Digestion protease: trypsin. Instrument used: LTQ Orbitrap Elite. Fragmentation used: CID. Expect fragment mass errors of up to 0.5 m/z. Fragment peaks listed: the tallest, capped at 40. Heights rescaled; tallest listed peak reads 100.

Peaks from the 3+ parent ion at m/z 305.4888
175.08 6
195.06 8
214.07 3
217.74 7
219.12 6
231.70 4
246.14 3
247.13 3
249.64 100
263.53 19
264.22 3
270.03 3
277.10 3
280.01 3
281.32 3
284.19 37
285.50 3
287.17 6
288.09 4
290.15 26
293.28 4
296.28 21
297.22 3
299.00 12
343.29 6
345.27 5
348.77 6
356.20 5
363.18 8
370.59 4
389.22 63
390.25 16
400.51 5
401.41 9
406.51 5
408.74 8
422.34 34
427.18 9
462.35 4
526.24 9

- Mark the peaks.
  389.22 y3
422.34 y7++
290.15 y2
263.53 b5++
390.25 y3 iso1
526.24 b5
427.18 b4
348.77 y6++
175.08 y1
219.12 b2
356.20 b3
214.07 b4++

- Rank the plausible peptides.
  AM(ox)HAVVDR (prob. 99%)